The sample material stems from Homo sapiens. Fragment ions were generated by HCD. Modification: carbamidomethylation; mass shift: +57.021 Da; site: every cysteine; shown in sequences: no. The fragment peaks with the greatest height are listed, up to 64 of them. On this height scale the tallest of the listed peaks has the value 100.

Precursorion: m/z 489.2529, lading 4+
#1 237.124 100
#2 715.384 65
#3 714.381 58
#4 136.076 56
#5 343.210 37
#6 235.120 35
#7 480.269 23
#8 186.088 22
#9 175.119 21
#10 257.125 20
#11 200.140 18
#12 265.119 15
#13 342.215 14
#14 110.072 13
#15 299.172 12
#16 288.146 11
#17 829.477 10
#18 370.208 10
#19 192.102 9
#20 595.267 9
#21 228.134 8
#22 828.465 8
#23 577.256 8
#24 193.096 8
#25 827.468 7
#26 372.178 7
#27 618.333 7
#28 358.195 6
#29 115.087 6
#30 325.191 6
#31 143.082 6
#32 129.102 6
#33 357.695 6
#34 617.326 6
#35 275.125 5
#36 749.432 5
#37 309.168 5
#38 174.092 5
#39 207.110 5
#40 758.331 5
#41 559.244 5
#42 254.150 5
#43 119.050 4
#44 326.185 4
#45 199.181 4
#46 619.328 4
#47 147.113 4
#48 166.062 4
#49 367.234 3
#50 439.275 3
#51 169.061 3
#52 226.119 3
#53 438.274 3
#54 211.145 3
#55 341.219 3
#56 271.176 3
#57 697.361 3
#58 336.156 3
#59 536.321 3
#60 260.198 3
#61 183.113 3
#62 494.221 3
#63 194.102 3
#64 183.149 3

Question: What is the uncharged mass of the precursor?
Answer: Neutral mass: 1952.982 Da; formula: (m/z − 1.00728) × 4.

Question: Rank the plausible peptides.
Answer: HPAGMTYAANILPHHPAR - 99%

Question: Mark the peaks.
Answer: 110.072 = imm. H | 115.087 = int. AA-CO | 136.076 = imm. Y | 143.082 = int. AA | 175.119 = y1 | 183.149 = int. LP-CO | 186.088 = int. AN | 200.140 = int. NI-CO | 211.145 = int. LP | 226.119 = int. PAG | 228.134 = int. NI | 235.120 = b2 | 237.124 = int. TY-CO | 257.125 = int. AAN | 265.119 = int. TY | 275.125 = int. HH | 288.146 = b3-H2O | 299.172 = int. ANI | 309.168 = y5^2 | 326.185 = y3-NH3 | 336.156 = int. TYA | 341.219 = int. NIL | 343.210 = y3 | 357.695 = y6^2 | 370.208 = int. AANI | 372.178 = int. PHH | 438.274 = int. NILP | 480.269 = y4 | 494.221 = b5 | 577.256 = b6-H2O | 595.267 = b6 | 617.326 = y5 | 697.361 = y6-NH3 | 714.381 = y6 | 758.331 = b7 | 827.468 = y7

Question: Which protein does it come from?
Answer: Acid-sensing ion channel 1 (ASIC1, P78348), residues 503 to 520.

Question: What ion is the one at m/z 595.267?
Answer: m/z 595.267 is identified as b6, representing the first 6 residues (HPAGMT), charge 1+.

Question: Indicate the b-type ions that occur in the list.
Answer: b2, b5, b6 and b7.

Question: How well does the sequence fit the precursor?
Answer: The expected m/z is 489.2521, making the error +1.7 ppm.